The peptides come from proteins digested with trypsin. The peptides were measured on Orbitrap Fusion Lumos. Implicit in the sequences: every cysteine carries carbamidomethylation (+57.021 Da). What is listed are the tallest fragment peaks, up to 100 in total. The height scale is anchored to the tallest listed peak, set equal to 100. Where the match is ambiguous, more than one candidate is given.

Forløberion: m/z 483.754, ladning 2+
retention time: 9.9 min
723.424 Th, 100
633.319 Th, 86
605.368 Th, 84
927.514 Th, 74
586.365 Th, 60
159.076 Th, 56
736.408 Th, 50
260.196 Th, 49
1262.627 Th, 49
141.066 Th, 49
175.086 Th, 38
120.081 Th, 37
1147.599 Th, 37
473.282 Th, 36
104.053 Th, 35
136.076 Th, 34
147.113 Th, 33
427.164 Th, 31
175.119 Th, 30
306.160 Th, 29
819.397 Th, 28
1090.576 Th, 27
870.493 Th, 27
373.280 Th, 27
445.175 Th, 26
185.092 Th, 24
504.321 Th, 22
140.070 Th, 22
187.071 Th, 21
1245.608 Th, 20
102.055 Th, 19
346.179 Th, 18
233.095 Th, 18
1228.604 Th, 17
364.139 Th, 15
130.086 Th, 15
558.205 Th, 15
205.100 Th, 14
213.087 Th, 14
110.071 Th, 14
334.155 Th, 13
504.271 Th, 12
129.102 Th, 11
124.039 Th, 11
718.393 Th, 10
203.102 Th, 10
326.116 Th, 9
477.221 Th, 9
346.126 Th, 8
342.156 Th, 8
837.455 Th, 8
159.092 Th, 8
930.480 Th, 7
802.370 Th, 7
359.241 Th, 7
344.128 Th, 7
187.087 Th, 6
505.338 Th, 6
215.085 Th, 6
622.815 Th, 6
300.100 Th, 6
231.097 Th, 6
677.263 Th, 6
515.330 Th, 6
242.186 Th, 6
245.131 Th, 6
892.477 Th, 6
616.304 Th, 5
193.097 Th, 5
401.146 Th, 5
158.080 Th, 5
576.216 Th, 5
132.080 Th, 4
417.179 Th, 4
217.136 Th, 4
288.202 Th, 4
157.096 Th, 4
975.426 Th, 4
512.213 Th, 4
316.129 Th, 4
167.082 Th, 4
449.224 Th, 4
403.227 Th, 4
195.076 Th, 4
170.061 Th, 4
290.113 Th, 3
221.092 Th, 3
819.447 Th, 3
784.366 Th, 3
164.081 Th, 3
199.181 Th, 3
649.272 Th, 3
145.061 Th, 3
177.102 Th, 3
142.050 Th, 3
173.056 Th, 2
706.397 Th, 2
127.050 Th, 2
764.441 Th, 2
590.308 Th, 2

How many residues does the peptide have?
It contains 8 residues.

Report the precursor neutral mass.
Computed: 965.493 Da. Method: (m/z − 1.00728) × 2.

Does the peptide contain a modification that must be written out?
No, none to report.

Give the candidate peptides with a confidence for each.
ETMTMILK, 99%

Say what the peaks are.
ion	m/z
y1	147.113
y2	260.196
y3	373.280
y4	504.321
y5	605.368
y6	736.408
y7	837.455
b2	231.097
y1-H2O	129.102
y1-NH3	130.086
y2-H2O	242.186
y6-H2O	718.393
y7-H2O	819.447
b2-H2O	213.087
b3-H2O	344.128
b4-H2O	445.175
b5-H2O	576.216
a1	102.055
a2	203.102
internal TMI	346.179
internal MTMI	477.221
imm(M)	104.053

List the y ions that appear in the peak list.
y1, y2, y3, y4, y5, y6 and y7.

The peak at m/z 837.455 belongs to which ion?
m/z 837.455 corresponds to y7, i.e. the last 7 residues (TMTMILK), charge 1+.

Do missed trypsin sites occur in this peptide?
There are none.

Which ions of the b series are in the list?
b2.